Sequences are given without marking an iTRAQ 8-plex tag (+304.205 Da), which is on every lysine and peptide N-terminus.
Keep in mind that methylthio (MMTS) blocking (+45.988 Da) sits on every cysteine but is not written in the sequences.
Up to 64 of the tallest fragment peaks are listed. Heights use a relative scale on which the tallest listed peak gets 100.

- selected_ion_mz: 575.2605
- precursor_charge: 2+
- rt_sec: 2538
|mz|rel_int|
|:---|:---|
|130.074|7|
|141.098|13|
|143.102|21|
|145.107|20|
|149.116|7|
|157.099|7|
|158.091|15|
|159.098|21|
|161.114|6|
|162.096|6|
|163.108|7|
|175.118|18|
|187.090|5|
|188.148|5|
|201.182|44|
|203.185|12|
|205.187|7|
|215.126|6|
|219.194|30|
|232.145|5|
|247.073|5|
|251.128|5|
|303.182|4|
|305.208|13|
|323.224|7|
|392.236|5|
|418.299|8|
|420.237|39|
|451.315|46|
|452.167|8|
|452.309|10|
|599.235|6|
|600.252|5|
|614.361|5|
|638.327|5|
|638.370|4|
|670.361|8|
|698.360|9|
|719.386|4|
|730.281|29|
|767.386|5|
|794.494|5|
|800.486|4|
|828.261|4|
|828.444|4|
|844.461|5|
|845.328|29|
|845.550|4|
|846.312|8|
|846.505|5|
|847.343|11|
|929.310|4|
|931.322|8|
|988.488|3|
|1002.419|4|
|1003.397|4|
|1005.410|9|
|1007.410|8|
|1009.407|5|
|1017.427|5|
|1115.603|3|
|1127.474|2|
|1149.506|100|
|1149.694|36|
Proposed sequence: DMFCAGR
How sure: confident, 99%
Modifications: only the fixed ones
Monoisotopic mass: 1148.5084 Da
Source protein: T-complex protein 1 subunit eta (CCT7, Q99832)
Position in protein: 307-313
Species: Homo sapiens
Measured neutral mass: 1148.506 Da
Annotation:
158.091,y1-NH3
175.118,y1
232.145,y2
303.182,y3
420.237,b1
452.167,y4
599.235,y5
670.361,a3
698.360,b3
730.281,y6
847.343,b4
1149.506,prec

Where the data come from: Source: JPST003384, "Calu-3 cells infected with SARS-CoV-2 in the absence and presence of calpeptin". Sample: Homo sapiens. Sample details: strain: Calu-3; material: cells. Digested with trypsin. Measured on TripleTOF 5600.